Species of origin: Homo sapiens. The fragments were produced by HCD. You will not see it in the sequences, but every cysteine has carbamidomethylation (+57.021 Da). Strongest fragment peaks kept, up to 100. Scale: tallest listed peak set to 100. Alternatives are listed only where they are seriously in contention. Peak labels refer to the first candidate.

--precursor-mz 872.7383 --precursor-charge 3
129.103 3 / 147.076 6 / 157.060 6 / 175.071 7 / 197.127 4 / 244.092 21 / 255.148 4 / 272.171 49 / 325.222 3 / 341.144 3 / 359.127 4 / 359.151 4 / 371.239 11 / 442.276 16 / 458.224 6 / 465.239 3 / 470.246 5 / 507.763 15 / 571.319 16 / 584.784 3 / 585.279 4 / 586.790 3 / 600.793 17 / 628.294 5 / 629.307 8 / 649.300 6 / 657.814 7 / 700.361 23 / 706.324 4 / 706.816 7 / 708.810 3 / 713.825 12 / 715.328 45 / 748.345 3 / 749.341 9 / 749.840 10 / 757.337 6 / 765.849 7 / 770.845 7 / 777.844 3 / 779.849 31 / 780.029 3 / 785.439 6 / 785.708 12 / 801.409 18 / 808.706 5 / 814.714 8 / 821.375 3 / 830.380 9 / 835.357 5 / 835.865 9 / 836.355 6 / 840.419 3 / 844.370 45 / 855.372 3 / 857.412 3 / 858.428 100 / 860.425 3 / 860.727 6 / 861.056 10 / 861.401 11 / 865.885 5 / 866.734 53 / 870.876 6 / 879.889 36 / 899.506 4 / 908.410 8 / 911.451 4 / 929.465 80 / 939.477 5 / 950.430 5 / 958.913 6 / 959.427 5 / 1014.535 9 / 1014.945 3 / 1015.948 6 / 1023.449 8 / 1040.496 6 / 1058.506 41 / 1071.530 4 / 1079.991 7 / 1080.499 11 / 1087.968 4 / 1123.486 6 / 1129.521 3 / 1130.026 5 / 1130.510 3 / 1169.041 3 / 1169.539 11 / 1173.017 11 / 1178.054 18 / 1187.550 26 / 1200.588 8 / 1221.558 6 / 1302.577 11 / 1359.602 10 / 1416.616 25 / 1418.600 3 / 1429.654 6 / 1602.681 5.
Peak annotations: 147.076 a2, 157.060 b2-H2O, 175.071 b2, 197.127 internal PV, 244.092 b3-H2O, 255.148 y2-NH3, 272.171 y2, 325.222 internal PVK, 341.144 b4-H2O, 359.151 b4, 371.239 y3, 442.276 y4, 458.224 b5, 465.239 y9²⁺, 507.763 b10²⁺, 571.319 y5, 585.279 y11-H2O²⁺, 600.793 b12²⁺, 629.307 b13²⁺, 649.300 b14-NH3²⁺, 657.814 b14²⁺, 700.361 y6, 706.324 b15-H2O²⁺, 706.816 b15-NH3²⁺, 708.810 y14²⁺, 715.328 b15²⁺, 770.845 b16-H2O²⁺, 779.849 b16²⁺, 785.708 y23³⁺, 801.409 y7, 814.714 y24³⁺, 835.357 b17-H2O²⁺, 835.865 b17-NH3²⁺, 840.419 y8-H2O, 844.370 b17²⁺, 858.428 y8, 866.734 p-H2O³⁺, 870.876 b18-H2O²⁺, 879.889 b18²⁺, 908.410 b19²⁺, 911.451 y9-H2O, 929.465 y9, 958.913 b20²⁺, 1015.948 y20²⁺, 1023.449 b21²⁺, 1040.496 y10-H2O, 1058.506 y10, 1071.530 b11, 1079.991 y21²⁺, 1080.499 y21²⁺ M+1, 1087.968 b22²⁺, 1123.486 b23²⁺, 1129.521 y22²⁺, 1130.026 y22²⁺ M+1, 1169.041 y23-H2O²⁺, 1169.539 y11-H2O, 1173.017 b24²⁺, 1178.054 y23²⁺, 1187.550 y11, 1200.588 b12, 1221.558 b25²⁺, 1302.577 y12, 1359.602 y13, 1416.616 y14, 1429.654 b15, 1602.681 y16
Ranked matches: {"SSSPVKKANDGEGGDEEAGTEEAVPR": "99%"}
Modified residues: none; Elemental formula: C105H170N32O46; Calculated mass: 2615.1947 Da; Precursor mass error: -0.6 ppm; From protein: Cdc42 effector protein 4 (CDC42EP4, Q9H3Q1); Position in protein: 140-165